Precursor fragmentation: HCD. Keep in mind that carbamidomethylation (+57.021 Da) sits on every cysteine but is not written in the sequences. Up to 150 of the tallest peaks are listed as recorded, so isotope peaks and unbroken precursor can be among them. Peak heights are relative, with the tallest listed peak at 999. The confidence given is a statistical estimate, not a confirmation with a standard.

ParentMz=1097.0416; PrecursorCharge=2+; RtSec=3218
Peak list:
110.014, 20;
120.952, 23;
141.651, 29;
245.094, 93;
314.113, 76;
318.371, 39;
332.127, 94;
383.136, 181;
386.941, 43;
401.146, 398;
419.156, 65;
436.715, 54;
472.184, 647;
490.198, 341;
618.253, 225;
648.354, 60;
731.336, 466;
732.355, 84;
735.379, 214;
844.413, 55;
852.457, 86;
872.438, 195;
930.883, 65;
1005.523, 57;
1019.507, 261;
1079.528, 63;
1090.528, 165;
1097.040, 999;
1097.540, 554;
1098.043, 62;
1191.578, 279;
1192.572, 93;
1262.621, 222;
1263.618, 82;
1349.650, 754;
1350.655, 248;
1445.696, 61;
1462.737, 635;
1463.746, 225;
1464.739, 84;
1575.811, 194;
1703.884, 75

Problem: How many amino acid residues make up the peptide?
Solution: Peptide length = 21 residues.

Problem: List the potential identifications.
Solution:
1. (ac)-AMSSAQIISATAFHSSMALAR | 99%

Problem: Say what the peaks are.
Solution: [(648.35, "y6"), (735.38, "y7"), (872.44, "y8"), (1019.51, "y9"), (1090.53, "y10"), (1191.58, "y11"), (1262.62, "y12"), (1349.65, "y13"), (1462.74, "y14"), (1575.81, "y15"), (1703.88, "y16"), (852.46, "y16++"), (245.09, "b2"), (332.13, "b3"), (419.16, "b4"), (490.20, "b5"), (618.25, "b6"), (731.34, "b7"), (844.41, "b8"), (1445.70, "y14-NH3"), (314.11, "b3-H2O"), (401.15, "b4-H2O"), (472.18, "b5-H2O"), (1097.04, "precursor++"), (1097.54, "precursor++ M+1"), (1098.04, "precursor++ M+2"), (1192.57, "y11 M+1"), (1263.62, "y12 M+1"), (1350.66, "y13 M+1"), (1463.75, "y14 M+1"), (1464.74, "y14 M+2")]